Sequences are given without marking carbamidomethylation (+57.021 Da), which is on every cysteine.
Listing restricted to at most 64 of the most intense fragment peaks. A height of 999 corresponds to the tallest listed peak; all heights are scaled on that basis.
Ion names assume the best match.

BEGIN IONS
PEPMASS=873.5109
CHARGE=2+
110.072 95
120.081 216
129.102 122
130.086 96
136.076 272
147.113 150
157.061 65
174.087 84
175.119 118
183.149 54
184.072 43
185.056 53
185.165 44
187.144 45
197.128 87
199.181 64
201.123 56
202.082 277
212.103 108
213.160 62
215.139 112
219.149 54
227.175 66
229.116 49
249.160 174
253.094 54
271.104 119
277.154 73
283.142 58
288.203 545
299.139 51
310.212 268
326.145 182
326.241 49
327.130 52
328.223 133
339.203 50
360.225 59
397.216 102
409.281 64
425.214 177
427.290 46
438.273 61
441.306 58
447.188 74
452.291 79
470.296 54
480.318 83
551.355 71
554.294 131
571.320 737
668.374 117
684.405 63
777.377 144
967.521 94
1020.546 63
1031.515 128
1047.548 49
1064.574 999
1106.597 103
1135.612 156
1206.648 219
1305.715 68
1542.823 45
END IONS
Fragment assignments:
175.119: y1 +R
288.203: y2 +L
571.320: y5 +PAD
668.374: y6 +P
967.521: y9 +PTT
1064.574: y10 +P
1135.612: y11 +A
1206.648: y12 +A
1305.715: y13 +V
215.139: b2 +LT
328.223: b3 +L
441.306: b4 +L
554.294: y5-NH3
1047.548: y10-NH3
197.128: b2-H2O
310.212: b3-H2O
187.144: a2
185.165: int LV-CO
199.181: int LL-CO
201.123: int DL-CO
213.160: int LV
227.175: int LL
229.116: int DL
339.203: int VAAP
427.290: int TLLV
Sequences that fit:
1) LTLLVAAPPTTPPADLR: firm
Mods: none; Explained intensity: 53%; Backbone bonds with an ion: 11 of 16; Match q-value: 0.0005; From protein: Hexosyltransferase (LOC118277356, A0A9R0DRN2); Position in protein: 473-489; Residues whose order the peaks leave open: L1-T2, P9-T11, P13-D15

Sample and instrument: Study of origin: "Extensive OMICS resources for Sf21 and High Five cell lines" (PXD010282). The study's record names Spodoptera frugiperda and Trichoplusia ni. Recorded for this sample: strain: Sf21; material: cells; extract: tryptic peptides, high pH reversed-phase prefractionated; method: MaxQuant Andromeda peak list, HCD FTMS. enzyme=trypsin. The peak lists were processed by MaxQuant, which moves fragments of known charge to their 1+ m/z.